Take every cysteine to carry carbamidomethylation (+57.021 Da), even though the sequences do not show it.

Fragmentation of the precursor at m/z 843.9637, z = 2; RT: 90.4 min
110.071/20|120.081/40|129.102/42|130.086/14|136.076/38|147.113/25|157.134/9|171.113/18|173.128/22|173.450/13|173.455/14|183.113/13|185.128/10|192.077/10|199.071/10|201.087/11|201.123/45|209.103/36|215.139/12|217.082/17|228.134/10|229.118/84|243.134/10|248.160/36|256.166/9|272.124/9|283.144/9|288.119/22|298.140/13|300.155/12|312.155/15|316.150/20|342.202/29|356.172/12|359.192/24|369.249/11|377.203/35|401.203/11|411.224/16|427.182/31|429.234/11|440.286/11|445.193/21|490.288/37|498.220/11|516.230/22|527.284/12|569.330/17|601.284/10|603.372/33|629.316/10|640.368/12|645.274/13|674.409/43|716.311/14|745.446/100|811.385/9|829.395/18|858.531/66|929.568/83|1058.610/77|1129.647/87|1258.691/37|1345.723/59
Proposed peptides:
- IDLSEAEAIAALIETK (99%)
Modified residues: none; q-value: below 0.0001; Protein's organism: Sulfurospirillum multivorans; Precursor neutral mass: 1685.913 Da; Stretches of unproven order: I1-D2
Fragment matches:
ion	m/z
y1-H2O	129.10
y1-NH3	130.09
y1	147.11
internal AI-CO	157.13
internal AI	185.13
internal SE-H2O	199.07
internal EA	201.09
a2	201.12
internal IE-CO	215.14
internal SE	217.08
b2	229.12
internal IE	243.13
y2	248.16
internal AIA	256.17
internal AEA	272.12
internal SEA	288.12
internal DLS-H2O	298.14
internal DLS	316.15
b3	342.20
y3-H2O	359.19
internal IAAL	369.25
y3	377.20
internal LSEA	401.20
b4-H2O	411.22
b4	429.23
internal DLSE	445.19
y4	490.29
y5	603.37
b6	629.32
y6	674.41
y7	745.45
b8-H2O	811.39
b8	829.40
y8	858.53
y9	929.57
y10	1058.61
y11	1129.65
y12	1258.69
y13	1345.72

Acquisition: Organisms in this study: Sulfurospirillum multivorans and Sulfurospirillum cavolei NBRC 109482. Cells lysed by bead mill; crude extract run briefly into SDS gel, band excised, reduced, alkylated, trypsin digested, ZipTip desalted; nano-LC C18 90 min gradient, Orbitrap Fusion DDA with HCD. Sample conditions: material: cells; extract: crude extract, short SDS gel cleanup. The proteins underwent trypsin digestion. Instrument: Orbitrap Fusion; fragmentation: HCD.